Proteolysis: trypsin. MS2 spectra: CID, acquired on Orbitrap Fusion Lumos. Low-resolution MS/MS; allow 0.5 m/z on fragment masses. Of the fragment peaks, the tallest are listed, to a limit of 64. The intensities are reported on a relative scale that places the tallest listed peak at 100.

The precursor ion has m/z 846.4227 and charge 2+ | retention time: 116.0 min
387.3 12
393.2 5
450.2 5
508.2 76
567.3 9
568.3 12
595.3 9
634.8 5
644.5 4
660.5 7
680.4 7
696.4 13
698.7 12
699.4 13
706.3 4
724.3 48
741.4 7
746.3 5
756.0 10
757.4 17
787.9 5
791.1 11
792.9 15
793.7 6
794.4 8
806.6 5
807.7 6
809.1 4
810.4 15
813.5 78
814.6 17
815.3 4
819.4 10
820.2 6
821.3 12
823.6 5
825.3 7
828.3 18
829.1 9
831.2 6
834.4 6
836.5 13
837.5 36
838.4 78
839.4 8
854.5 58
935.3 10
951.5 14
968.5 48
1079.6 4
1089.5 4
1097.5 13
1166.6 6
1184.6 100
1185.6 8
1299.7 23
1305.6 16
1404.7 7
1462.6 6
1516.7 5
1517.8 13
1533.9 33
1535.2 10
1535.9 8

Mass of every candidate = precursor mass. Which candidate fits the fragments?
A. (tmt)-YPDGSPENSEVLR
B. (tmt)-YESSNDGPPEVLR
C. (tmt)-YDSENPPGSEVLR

Best fit: C

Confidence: near certain
Annotation:
y3 387.3
b1 393.2
b2 508.2
a3 567.3
b3 595.3
y6 660.5
a4 696.4
b4-H2O 706.3
b4 724.3
y7 757.4
a5 810.4
b5-NH3 821.3
y8-H2O 836.5
parent-H2O²⁺ 837.5
b5 838.4
b5 isotope 839.4
y8 854.5
b6 935.3
y9-NH3 951.5
y9 968.5
y10-H2O 1079.6
b8 1089.5
y10 1097.5
y11-H2O 1166.6
y11 1184.6
y11 isotope 1185.6
y12 1299.7
b10 1305.6
b11 1404.7
b12 1517.8